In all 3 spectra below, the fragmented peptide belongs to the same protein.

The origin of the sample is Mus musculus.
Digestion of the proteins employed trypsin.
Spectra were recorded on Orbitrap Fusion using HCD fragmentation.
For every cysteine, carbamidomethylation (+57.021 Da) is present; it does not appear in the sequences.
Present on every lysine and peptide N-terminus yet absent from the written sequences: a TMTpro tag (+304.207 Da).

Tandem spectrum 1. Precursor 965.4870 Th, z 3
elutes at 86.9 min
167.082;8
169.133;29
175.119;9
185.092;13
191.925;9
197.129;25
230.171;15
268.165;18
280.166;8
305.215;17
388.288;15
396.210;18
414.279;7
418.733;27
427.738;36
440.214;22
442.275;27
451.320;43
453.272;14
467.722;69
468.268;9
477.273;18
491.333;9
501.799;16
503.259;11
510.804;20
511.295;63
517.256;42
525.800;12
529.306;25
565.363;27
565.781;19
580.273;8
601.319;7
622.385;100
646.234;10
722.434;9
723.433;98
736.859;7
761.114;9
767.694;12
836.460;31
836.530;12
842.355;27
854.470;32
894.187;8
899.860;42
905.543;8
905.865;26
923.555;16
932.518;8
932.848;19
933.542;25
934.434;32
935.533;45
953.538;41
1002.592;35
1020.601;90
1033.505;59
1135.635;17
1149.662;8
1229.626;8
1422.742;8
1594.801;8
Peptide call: HS(ph)PLDVPVAGDGTEDPSLTGNK (prob. 99%)
Peak assignments: internal-PS-H2O (167.082), internal-VP-CO (169.133), internal-PS (185.092), internal-VP (197.129), internal-PVA (268.165), intact tag (305.215), a1 (414.279), b5-H3PO4²⁺ (418.733), internal-PVAGD (440.214), b1 (442.275), y1 (451.320), y6-H2O²⁺ (453.272), b5²⁺ (467.722), b6-H3PO4²⁺ (468.268), y7-H2O²⁺ (501.799), y7²⁺ (510.804), b2-H3PO4 (511.295), b6²⁺ (517.256), y2 (565.363), b7²⁺ (565.781), y3 (622.385), y4 (723.433), b11²⁺ (736.859), b5-H3PO4 (836.460), y6-H2O (905.543), y6 (923.555), b5 (934.434), b6-H3PO4 (935.533), y7-H2O (1002.592), y7 (1020.601), b6 (1033.505), y8 (1135.635), b8 (1229.626), y11 (1422.742), y13 (1594.801)

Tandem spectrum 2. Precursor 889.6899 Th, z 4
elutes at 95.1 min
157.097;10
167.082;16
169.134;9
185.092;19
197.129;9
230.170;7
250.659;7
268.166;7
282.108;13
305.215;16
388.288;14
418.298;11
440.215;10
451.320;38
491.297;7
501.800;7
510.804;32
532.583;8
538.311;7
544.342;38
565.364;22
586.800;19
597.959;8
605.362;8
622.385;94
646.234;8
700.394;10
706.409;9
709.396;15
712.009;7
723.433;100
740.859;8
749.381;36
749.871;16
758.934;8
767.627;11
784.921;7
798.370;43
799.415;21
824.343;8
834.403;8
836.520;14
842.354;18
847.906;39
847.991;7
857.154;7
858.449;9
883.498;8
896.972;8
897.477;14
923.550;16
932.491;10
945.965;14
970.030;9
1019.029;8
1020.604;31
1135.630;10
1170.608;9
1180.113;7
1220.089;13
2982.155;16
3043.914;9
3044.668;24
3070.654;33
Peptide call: LGS(ph)PARHS(ph)PLDVPVAGDGTEDPSLTGNK (prob. 99%)
Peak assignments: internal-PS-CO (157.097), internal-PS-H2O (167.082), internal-VP-CO (169.134), internal-PS (185.092), internal-VP (197.129), internal-PVA (268.166), intact tag (305.215), b1 (418.298), internal-PVAGD (440.215), y1 (451.320), y7-H2O²⁺ (501.800), y7²⁺ (510.804), b11³⁺ (532.583), b3-H3PO4 (544.342), y2 (565.364), b8-H3PO4²⁺ (586.800), b13³⁺ (597.959), y3-NH3 (605.362), y3 (622.385), y4-NH3 (706.409), b17³⁺ (712.009), y4 (723.433), b10²⁺ (740.859), b11-H3PO4²⁺ (749.381), b11²⁺ (798.370), y5 (836.520), b12²⁺ (847.906), b14-H3PO4²⁺ (896.972), b14-H3PO4²⁺ isotope (897.477), y6 (923.550), b15-H3PO4²⁺ (932.491), b14²⁺ (945.965), y7 (1020.604), y8 (1135.630)

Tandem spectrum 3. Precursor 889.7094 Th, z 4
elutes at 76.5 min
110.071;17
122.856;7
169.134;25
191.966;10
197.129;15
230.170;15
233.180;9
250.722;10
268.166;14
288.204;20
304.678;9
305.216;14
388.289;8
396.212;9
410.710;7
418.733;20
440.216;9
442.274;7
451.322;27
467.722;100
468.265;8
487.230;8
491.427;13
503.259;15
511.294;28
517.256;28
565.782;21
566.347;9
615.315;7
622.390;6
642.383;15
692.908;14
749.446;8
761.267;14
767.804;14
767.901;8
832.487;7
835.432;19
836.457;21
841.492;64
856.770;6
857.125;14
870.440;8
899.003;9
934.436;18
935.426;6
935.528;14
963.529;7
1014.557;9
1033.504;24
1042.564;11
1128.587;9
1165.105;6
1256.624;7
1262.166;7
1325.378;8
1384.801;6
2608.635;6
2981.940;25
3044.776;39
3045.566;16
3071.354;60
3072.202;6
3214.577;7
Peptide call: HS(ph)PLDVPVAGDGTEDPSLTGNKNDK (prob. 99%)
Peak assignments: imm H (110.071), internal-VP-CO (169.134), internal-VP (197.129), internal-PVA (268.166), b3-H3PO4²⁺ (304.678), intact tag (305.216), b5-H3PO4²⁺ (418.733), internal-PVAGD (440.216), b1 (442.274), y1 (451.322), b5²⁺ (467.722), b6-H3PO4²⁺ (468.265), b2-H3PO4 (511.294), b6²⁺ (517.256), b7²⁺ (565.782), y2 (566.347), b8²⁺ (615.315), y6²⁺ (642.383), y7²⁺ (692.908), y8²⁺ (749.446), y10-H2O²⁺ (832.487), b5-H3PO4 (836.457), y10²⁺ (841.492), y11²⁺ (899.003), b5 (934.436), b6-H3PO4 (935.528), y12²⁺ (963.529), b6 (1033.504), y14²⁺ (1042.564), y16²⁺ (1128.587), y19²⁺ (1262.166), y7 (1384.801)

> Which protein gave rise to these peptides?
Palmdelphin (Palmd, Q3UVT7).

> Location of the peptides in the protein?
LGSPARHSPLDVPVAGDGTEDPSLTGNK (513-540), HSPLDVPVAGDGTEDPSLTGNK (519-540), HSPLDVPVAGDGTEDPSLTGNKNDK (519-543).

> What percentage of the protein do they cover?
6% (31 of 551 residues).